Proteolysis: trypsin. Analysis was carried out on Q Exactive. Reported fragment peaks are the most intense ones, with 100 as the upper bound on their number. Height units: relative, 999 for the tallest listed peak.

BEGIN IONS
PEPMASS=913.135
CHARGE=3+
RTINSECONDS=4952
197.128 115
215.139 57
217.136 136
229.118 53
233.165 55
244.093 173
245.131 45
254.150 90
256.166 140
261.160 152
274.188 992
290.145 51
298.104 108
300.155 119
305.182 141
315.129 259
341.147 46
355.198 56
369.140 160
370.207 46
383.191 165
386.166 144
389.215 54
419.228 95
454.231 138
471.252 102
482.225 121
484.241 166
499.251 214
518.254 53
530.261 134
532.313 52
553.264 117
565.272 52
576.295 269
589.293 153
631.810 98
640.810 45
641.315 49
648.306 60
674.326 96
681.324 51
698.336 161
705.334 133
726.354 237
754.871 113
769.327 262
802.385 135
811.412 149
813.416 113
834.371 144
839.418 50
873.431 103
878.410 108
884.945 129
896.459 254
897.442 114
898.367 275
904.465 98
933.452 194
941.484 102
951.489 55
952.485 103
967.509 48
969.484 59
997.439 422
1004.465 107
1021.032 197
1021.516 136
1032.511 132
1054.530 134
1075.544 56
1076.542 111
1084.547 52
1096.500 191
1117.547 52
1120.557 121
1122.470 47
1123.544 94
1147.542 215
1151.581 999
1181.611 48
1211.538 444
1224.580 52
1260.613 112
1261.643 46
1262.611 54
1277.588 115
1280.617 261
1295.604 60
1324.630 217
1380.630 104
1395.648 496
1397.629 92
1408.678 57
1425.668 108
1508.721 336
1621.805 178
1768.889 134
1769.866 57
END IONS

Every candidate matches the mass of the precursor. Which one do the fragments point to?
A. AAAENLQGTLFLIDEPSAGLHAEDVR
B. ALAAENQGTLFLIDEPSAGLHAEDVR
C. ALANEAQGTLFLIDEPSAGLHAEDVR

Result: C, ALANEAQGTLFLIDEPSAGLHAEDVR. Compare the matched b and y ions: 23 for A, 24 for B and 26 for C.

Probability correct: 0.99
Peaks accounted for:
- 197.128: int. TL-H2O
- 215.139: int. TL
- 229.118: int. ID
- 233.165: int. LF-CO
- 244.093: int. NE
- 256.166: b3
- 261.160: int. LF
- 274.188: y2
- 315.129: int. ANE
- 370.207: b4
- 386.166: int. ANEA
- 389.215: y3
- 419.228: int. GTLF
- 471.252: a5
- 482.225: b5-NH3
- 499.251: b5
- 518.254: y4
- 553.264: b6-NH3
- 576.295: y11^2
- 589.293: y5
- 631.810: y12-H2O^2
- 640.810: y12^2
- 641.315: y12^2 iso1
- 681.324: b7-NH3
- 698.336: b7
- 726.354: y6
- 754.871: y14^2
- 811.412: y15^2
- 884.945: y16^2
- 896.459: y8
- 941.484: y17^2
- 951.489: b10-H2O
- 952.485: b10-NH3
- 967.509: y9
- 969.484: b10
- 1054.530: y10
- 1075.544: y20-H2O^2
- 1084.547: y20^2
- 1151.581: y11
- 1262.611: y12-H2O
- 1280.617: y12
- 1395.648: y13
- 1508.721: y14
- 1621.805: y15
- 1768.889: y16
Probably mixed in: EFASLC[Carbamidomethyl]LMAGAPEAAMR, 2+, precursor 912.93. Ions: y6 674.326, y8 802.385, y10 1004.465, y11 1117.547